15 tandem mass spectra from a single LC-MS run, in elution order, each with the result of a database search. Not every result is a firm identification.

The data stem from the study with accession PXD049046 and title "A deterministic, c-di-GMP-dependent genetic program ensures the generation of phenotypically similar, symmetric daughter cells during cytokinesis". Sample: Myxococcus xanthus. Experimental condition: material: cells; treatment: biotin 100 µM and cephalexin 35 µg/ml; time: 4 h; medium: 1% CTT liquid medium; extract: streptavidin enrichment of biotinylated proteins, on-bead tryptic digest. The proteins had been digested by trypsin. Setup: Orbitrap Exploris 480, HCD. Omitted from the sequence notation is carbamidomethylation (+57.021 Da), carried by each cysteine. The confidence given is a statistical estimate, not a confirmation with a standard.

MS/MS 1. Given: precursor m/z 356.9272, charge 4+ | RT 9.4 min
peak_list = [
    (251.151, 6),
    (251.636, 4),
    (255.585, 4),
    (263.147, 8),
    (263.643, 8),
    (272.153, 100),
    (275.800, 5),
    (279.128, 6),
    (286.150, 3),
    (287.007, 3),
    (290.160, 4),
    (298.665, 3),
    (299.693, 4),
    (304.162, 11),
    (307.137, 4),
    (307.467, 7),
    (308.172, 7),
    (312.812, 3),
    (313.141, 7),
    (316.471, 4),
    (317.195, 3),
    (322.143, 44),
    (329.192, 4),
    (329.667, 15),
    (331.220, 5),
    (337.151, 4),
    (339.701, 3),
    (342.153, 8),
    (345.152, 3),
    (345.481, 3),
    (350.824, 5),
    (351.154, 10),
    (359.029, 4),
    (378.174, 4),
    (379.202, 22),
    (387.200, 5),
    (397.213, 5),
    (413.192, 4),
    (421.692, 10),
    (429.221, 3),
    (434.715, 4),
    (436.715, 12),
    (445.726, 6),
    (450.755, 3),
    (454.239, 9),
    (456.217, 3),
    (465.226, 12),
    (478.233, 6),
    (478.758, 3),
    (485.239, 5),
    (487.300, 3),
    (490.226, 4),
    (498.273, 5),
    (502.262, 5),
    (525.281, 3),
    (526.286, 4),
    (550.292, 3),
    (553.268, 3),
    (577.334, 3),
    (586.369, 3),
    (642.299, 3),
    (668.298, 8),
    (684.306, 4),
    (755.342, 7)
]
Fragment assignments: 331.220 = y2, 272.153 = y4^2, 329.667 = y5^2, 379.202 = y6^2, 436.715 = y7^2, 465.226 = y8^2, 308.172 = b3, 553.268 = b6, 668.298 = b7, 490.226 = b10^2, 429.221 = y3-NH3, 263.147 = y4-H2O^2, 263.643 = y4-NH3^2, 456.217 = y8-H2O^2, 290.160 = b3-H2O, 478.233 = b5-H2O, 525.281 = a6, 251.151 = LH internal
Top hit: GLHSTGDVDPDRR, 99%
Explained intensity: 47%

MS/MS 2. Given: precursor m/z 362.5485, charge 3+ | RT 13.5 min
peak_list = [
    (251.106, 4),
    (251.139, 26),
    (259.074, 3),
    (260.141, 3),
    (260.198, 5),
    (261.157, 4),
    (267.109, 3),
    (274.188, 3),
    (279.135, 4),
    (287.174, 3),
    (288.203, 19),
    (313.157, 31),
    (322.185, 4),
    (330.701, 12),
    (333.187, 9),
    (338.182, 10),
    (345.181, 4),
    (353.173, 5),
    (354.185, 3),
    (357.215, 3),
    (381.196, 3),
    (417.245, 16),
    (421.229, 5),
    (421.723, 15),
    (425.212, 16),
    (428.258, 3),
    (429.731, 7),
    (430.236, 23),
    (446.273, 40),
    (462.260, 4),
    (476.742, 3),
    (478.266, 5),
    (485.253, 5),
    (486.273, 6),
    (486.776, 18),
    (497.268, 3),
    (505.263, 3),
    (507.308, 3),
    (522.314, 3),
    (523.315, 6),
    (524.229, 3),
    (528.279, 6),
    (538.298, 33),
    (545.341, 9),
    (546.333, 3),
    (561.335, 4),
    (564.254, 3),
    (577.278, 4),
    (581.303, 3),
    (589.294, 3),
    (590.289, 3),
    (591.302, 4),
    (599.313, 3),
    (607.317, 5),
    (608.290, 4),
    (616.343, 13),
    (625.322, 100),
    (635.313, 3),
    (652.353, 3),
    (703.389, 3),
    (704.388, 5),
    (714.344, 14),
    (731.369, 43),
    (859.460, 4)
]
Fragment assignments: 288.203 = y2, 417.245 = y3, 616.343 = y5, 731.369 = y6, 859.460 = y7, 430.236 = y7^2, 486.776 = y8^2, 528.279 = y4-NH3, 599.313 = y5-NH3, 714.344 = y6-NH3, 421.229 = y7-H2O^2, 421.723 = y7-NH3^2, 478.266 = y8-NH3^2, 357.215 = LKD internal
Top hit: LLKDAQELR, 99%
Explained intensity: 30%

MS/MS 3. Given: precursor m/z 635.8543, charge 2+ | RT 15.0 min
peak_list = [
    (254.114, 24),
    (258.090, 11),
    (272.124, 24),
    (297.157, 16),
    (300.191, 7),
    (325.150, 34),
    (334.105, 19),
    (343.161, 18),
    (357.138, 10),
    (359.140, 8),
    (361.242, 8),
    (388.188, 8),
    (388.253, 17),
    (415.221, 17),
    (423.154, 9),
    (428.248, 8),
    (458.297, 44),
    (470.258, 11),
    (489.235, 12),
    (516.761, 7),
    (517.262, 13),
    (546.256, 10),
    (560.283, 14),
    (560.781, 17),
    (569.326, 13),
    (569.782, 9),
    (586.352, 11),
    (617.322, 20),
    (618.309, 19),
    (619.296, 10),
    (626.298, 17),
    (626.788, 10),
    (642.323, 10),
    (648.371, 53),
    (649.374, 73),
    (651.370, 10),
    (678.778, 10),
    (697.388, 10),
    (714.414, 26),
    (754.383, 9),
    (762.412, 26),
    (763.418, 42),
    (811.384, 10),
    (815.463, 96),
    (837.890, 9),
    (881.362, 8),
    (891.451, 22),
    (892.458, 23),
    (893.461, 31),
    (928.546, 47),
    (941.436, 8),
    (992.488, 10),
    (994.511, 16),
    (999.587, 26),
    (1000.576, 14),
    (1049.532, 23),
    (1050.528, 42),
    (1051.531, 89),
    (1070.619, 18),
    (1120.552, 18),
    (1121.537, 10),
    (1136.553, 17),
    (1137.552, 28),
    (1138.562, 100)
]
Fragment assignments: 361.242 = y3, 458.297 = y4, 586.352 = y5, 714.414 = y6, 815.463 = y7, 928.546 = y8, 999.587 = y9, 1070.619 = y10, 272.124 = b3, 343.161 = b4, 569.326 = y5-NH3, 697.388 = y6-NH3, 254.114 = b3-H2O, 325.150 = b4-H2O, 892.458 = b9-H2O
Top hit: EAAALTQQPTLK, 99%
Explained intensity: 30%
Probably co-isolated: MSGTENPYGLAK, charge 2, m/z 634.30; its peaks: 388.253 = y4, 648.371 = y6, 762.412 = y7, 891.451 = y8, 1136.553 = y11

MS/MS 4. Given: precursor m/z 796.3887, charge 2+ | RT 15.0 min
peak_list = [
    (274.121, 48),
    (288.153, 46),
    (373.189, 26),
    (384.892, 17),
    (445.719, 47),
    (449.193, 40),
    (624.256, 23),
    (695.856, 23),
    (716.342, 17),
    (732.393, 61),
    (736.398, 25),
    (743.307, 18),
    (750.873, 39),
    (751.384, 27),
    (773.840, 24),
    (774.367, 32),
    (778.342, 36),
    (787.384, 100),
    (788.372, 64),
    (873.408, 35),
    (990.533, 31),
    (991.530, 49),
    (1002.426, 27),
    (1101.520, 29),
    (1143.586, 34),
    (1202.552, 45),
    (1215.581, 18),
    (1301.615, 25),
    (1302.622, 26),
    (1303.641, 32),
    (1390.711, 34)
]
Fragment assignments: 449.193 = y3, 445.719 = y7^2, 274.121 = b2, 373.189 = b3, 1143.586 = b10, 873.408 = y7-NH3, 1002.426 = y8-NH3, 1101.520 = y9-NH3, 1202.552 = y10-NH3, 1301.615 = y11-NH3, 787.384 = prec-H2O^2, 1302.622 = y11-NH3+i
Top hit: CIVTVEGRVENCR, 90%
Explained intensity: 44%

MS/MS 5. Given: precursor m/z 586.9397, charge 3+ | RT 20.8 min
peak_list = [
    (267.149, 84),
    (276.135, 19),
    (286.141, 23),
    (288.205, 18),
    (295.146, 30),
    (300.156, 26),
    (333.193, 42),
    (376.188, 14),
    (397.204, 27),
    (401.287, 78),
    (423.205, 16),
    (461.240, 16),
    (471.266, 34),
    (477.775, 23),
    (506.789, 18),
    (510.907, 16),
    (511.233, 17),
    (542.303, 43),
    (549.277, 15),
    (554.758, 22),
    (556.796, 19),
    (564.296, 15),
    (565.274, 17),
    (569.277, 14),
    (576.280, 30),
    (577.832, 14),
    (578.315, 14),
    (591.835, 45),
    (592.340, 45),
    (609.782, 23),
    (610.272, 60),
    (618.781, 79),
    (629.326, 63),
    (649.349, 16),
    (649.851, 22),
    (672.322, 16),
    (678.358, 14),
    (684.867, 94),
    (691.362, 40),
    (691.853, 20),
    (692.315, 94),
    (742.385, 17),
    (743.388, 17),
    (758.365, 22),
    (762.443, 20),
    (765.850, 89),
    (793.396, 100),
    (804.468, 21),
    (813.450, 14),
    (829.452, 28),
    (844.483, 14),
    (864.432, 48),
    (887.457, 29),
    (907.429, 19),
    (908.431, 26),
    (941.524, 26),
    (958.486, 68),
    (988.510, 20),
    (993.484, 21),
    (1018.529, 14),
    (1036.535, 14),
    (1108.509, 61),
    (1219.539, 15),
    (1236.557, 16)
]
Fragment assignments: 511.233 = y6, 793.396 = y9, 397.204 = y9^2, 864.432 = y10, 993.484 = y11, 1108.509 = y12, 554.758 = y12^2, 1236.557 = y13, 618.781 = y13^2, 692.315 = y14^2, 765.850 = y15^2, 510.907 = y15^3, 376.188 = b3, 1219.539 = y13-NH3, 609.782 = y13-H2O^2, 610.272 = y13-NH3^2, 423.205 = FFQ internal
Top hit: DIFFQDEAPKGHGSGPG, 99%
Explained intensity: 35%

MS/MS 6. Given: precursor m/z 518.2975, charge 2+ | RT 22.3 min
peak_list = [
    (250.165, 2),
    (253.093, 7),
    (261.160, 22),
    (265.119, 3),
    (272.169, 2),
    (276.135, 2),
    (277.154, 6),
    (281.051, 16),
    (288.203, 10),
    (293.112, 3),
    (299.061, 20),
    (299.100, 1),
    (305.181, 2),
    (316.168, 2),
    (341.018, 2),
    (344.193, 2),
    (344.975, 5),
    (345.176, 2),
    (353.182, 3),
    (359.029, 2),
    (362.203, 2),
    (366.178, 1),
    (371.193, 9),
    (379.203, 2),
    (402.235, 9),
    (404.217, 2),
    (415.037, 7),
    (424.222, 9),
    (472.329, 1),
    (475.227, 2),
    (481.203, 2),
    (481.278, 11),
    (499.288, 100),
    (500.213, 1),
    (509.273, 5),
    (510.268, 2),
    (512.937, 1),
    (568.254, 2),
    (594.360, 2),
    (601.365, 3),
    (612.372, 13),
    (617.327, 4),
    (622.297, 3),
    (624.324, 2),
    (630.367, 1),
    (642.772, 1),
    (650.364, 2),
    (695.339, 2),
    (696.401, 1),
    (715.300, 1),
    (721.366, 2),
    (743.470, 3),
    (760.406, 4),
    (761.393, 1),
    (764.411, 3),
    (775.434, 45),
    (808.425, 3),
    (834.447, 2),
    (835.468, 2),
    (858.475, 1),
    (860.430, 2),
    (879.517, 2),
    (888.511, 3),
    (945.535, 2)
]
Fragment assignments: 305.181 = y3, 402.235 = y4, 499.288 = y5, 612.372 = y6, 775.434 = y7, 888.511 = y8, 261.160 = b2, 424.222 = b3, 481.278 = y5-H2O, 594.360 = y6-H2O, 277.154 = IY internal, 353.182 = PPGT internal
Top hit: FIYLPPGTK, 99%
Explained intensity: 57%
Probably co-isolated: DHLDYHKDMEDYFQSK, charge 4, m/z 518.48; its peaks: 253.093 = b2, 362.203 = y3, 366.178 = b3, 481.203 = b4, 509.273 = y4

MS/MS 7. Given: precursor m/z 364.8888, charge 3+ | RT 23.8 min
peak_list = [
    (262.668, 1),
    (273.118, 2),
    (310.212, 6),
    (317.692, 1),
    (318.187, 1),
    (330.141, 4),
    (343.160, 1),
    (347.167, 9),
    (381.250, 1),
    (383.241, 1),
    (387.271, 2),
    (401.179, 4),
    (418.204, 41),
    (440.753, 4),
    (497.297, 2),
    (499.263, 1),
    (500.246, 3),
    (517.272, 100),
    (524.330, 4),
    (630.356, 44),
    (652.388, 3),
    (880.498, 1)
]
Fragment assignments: 387.271 = y3, 524.330 = y4, 262.668 = y4^2, 652.388 = y5, 383.241 = y6^2, 880.498 = y7, 440.753 = y7^2, 497.297 = y8^2, 318.187 = y5-NH3^2
Top hit: VIDLQHLVR, 90%
Explained intensity: 8%

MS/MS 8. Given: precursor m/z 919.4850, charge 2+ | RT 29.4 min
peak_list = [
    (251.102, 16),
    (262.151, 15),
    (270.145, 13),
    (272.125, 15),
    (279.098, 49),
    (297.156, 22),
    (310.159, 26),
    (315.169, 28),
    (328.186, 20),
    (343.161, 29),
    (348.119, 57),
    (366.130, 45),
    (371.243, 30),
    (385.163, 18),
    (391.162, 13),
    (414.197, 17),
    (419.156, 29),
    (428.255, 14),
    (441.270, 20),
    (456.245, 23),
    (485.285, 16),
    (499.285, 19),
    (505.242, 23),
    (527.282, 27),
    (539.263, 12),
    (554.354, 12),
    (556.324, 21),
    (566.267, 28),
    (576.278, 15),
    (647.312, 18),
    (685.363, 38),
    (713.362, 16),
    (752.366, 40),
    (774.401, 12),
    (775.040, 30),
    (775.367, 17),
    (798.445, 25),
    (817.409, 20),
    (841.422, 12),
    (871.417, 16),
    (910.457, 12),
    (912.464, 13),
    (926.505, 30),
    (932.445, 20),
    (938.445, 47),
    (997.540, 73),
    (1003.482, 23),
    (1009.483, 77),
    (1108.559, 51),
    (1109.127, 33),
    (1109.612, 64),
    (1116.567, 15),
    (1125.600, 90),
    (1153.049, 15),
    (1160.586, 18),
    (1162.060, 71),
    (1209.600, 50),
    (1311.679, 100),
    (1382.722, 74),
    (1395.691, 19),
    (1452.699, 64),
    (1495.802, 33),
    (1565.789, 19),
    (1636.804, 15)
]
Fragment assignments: 371.243 = y3, 485.285 = y4, 556.324 = y5, 685.363 = y6, 798.445 = y7, 926.505 = y8, 997.540 = y9, 1125.600 = y10, 1311.679 = y11, 1382.722 = y12, 1495.802 = y13, 343.161 = b4, 456.245 = b5, 527.282 = b6, 713.362 = b7, 841.422 = b8, 912.464 = b9, 1108.559 = y10-NH3, 499.285 = a6, 272.125 = DGV internal
Top hit: ADGVLAWQAQLEANPVR, 99%
Explained intensity: 38%
Probably co-isolated: VDILIVDDNSPDGTGQLADGLAAQDSR, charge 3, m/z 919.12; its peaks: 262.151 = y2, 328.186 = b3, 441.270 = b4, 554.354 = b5, 576.278 = y5, 647.312 = y6, 932.445 = y9, 1003.482 = y10, 1116.567 = y11

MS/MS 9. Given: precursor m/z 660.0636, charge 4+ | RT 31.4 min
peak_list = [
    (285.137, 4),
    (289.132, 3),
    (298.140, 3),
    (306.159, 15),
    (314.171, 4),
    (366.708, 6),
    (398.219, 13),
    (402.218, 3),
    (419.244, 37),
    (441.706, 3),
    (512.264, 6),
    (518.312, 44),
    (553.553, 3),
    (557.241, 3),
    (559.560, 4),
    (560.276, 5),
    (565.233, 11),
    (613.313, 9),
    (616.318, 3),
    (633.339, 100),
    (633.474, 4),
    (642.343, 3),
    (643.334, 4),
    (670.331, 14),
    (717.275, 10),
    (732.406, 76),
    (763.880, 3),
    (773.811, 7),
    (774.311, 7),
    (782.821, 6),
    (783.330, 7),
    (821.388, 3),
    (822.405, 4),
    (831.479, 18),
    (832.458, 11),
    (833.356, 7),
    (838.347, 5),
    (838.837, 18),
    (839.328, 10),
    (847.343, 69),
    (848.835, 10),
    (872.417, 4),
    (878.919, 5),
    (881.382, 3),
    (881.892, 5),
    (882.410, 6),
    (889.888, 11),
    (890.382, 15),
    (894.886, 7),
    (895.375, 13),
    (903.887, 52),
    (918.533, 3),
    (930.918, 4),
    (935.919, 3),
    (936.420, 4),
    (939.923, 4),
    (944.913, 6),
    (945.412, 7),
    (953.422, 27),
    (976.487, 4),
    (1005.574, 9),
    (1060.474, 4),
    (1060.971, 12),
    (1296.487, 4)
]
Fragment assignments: 306.159 = y2, 419.244 = y3, 518.312 = y4, 633.339 = y5, 732.406 = y6, 366.708 = y6^2, 831.479 = y7, 763.880 = y13^2, 821.388 = y14^2, 398.219 = b3, 512.264 = b4, 613.313 = b5, 670.331 = b6, 882.410 = b8, 441.706 = b8^2, 782.821 = b14^2, 847.343 = b15^2, 565.233 = b15^3, 903.887 = b16^2, 953.422 = b17^2, 1060.474 = b19^2, 289.132 = y2-NH3, 402.218 = y3-NH3, 616.318 = y5-NH3, 773.811 = b14-H2O^2, 774.311 = b14-NH3^2, 838.347 = b15-H2O^2, 838.837 = b15-NH3^2, 894.886 = b16-H2O^2, 895.375 = b16-NH3^2, 944.913 = b17-NH3^2, 314.171 = VVD internal, 945.412 = b17-NH3^2+i
Top hit: IFHNTGPDNDSDHNELVVDVLMR, 99%
Explained intensity: 77%

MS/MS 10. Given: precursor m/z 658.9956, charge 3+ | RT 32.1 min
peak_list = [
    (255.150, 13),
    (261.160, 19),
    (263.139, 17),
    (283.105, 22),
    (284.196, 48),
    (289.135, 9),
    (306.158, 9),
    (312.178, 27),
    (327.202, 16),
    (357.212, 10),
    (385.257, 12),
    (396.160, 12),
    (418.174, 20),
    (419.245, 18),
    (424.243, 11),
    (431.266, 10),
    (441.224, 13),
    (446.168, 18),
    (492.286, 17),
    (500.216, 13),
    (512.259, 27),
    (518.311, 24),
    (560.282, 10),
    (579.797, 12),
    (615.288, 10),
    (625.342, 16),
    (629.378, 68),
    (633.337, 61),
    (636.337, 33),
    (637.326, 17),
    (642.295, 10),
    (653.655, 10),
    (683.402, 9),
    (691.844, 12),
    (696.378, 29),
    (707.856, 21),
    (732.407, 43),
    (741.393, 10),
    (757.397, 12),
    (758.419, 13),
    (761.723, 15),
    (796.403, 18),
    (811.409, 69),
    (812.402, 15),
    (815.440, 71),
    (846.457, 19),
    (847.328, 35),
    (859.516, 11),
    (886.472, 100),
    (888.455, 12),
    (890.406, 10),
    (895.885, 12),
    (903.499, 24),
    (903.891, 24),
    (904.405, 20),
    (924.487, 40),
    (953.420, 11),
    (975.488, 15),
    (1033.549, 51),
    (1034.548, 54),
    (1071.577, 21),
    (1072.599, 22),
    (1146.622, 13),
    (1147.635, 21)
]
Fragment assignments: 492.286 = y4, 636.337 = y6, 903.499 = y9, 396.160 = b3, 886.472 = y9-NH3
Top hit: TMYVVPYAM[Oxidation]GPIGSPFTK, 65%; else TM[Oxidation]YVVPYAMGPIGSPFTK, 20%
The doubt is over which residue is modified.
Probably co-isolated: AVLFAGEPFPIR, charge 2, m/z 658.87; its peaks: 284.196 = b3, 385.257 = y3, 431.266 = b4, 629.378 = y5, 758.419 = y6, 815.440 = y7, 1033.549 = y9

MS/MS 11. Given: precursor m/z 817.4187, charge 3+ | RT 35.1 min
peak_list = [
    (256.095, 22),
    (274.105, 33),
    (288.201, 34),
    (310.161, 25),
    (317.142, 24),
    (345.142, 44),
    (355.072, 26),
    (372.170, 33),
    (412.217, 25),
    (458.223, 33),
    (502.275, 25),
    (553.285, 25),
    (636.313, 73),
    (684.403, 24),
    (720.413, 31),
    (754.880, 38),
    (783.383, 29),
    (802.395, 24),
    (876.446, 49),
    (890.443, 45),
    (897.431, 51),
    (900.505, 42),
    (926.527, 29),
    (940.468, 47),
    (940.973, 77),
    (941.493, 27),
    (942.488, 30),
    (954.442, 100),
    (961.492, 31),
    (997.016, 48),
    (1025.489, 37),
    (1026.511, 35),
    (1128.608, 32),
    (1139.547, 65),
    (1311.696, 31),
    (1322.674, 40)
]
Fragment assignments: 636.313 = y6, 783.383 = y7, 897.431 = y9, 954.442 = y10, 1025.489 = y11, 1139.547 = y12, 754.880 = y15^2, 940.468 = y18^2, 997.016 = y19^2, 274.105 = b3, 345.142 = b4, 458.223 = b5, 942.488 = b9, 1311.696 = b12, 961.492 = y11-CH4SO, 256.095 = b3-H2O, 940.973 = y18^2+i
Top hit: GTDALLEEIKQINAGGGFGSIM[Oxidation]GR, 90%
Explained intensity: 57%

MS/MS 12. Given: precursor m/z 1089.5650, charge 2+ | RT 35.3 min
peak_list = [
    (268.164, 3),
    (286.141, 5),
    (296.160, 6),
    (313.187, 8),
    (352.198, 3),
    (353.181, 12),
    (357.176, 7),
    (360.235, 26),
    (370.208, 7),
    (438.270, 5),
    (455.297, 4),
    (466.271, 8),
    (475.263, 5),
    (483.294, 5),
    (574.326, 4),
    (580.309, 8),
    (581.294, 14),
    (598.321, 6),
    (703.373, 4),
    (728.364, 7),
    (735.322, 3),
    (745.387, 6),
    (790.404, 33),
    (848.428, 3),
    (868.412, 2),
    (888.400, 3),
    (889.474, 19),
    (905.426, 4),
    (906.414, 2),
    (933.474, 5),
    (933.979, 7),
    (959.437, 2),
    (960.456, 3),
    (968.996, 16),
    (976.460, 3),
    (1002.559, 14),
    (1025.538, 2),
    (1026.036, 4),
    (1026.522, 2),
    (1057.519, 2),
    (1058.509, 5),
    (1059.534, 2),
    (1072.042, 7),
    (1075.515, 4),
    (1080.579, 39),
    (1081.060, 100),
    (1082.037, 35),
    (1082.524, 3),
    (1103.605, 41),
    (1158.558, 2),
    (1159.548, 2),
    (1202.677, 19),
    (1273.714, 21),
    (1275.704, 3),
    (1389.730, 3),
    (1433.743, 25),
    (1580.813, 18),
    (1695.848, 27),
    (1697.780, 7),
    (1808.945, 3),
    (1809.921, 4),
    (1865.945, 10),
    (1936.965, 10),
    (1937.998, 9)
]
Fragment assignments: 360.235 = y3, 475.263 = y4, 574.326 = y5, 703.373 = y6, 790.404 = y7, 889.474 = y8, 1002.559 = y9, 1103.605 = y10, 1202.677 = y11, 1273.714 = y12, 1433.743 = y13, 1580.813 = y14, 1695.848 = y15, 848.428 = y15^2, 1808.945 = y16, 1865.945 = y17, 933.474 = y17^2, 1936.965 = y18, 968.996 = y18^2, 1025.538 = y19^2, 313.187 = b3, 370.208 = b4, 483.294 = b5, 598.321 = b6, 745.387 = b7, 905.426 = b8, 976.460 = b9, 1075.515 = b10, 296.160 = b3-NH3, 352.198 = b4-H2O, 353.181 = b4-NH3, 466.271 = b5-NH3, 580.309 = b6-H2O, 581.294 = b6-NH3, 728.364 = b7-NH3, 888.400 = b8-NH3, 959.437 = b9-NH3, 1057.519 = b10-H2O, 1058.509 = b10-NH3, 1158.558 = b11-H2O, 1159.548 = b11-NH3, 455.297 = a5, 1081.060 = prec-NH3^2, 286.141 = GLD internal, 357.176 = AGLD internal, 933.979 = y17^2+i, 1026.036 = y19^2+i
Top hit: QLAGLDFCAVTLVSEVDGKR, 99%
Explained intensity: 81%

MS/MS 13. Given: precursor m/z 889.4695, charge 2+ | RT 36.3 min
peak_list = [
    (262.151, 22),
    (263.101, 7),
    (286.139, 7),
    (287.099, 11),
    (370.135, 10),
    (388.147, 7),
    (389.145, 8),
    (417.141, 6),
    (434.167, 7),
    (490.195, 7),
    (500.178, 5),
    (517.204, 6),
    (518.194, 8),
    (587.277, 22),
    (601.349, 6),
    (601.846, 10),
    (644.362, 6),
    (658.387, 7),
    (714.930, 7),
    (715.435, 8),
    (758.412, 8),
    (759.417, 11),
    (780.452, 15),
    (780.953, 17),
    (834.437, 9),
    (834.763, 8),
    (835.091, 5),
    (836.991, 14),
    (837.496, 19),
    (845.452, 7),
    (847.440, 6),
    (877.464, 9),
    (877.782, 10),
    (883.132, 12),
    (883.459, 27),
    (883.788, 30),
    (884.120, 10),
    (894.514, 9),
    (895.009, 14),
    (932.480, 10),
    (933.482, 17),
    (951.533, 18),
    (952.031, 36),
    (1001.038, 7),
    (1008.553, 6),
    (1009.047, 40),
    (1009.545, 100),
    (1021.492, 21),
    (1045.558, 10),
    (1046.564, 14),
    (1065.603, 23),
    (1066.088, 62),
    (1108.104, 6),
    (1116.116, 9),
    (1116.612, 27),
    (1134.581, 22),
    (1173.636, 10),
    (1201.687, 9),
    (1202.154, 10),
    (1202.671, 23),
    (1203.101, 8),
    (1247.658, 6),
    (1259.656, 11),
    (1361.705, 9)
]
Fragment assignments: 587.277 = y5, 847.440 = y7, 1021.492 = y9, 1134.581 = y10, 1247.658 = y11, 1361.705 = y12, 644.362 = b6, 286.139 = b3-H2O, 1173.636 = b11-H2O
Top hit: TTTLNIISSFIPEGER, 90%
Explained intensity: 12%

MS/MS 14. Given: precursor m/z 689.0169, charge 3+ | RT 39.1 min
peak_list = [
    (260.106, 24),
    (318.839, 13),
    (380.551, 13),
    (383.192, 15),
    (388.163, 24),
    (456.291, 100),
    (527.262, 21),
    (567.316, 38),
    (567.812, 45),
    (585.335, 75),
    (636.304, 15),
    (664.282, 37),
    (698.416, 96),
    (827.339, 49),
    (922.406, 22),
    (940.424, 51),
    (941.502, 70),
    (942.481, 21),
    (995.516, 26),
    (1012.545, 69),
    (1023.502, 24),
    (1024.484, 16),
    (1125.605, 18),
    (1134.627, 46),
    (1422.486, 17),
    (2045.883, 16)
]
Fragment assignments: 456.291 = y4, 585.335 = y5, 698.416 = y6, 941.502 = y8, 1012.545 = y9, 1125.605 = y10, 260.106 = b2, 388.163 = b3, 664.282 = b5, 827.339 = b6, 940.424 = b7, 567.316 = y5-H2O, 995.516 = y9-NH3, 922.406 = b7-H2O
Top hit: MQQFEYIIANELEPLAR, 99%
Explained intensity: 73%

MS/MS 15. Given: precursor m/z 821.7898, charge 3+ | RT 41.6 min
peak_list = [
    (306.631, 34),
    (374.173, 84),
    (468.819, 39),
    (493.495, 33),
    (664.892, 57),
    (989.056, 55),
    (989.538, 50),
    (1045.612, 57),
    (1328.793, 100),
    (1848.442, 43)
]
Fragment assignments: 1328.793 = y12, 664.892 = y12^2, 989.056 = y18^2, 1045.612 = y19^2, 374.173 = b3
Top hit: MLELSVYEGIPHLLLPVVTDPK, 60%; else something else, 40%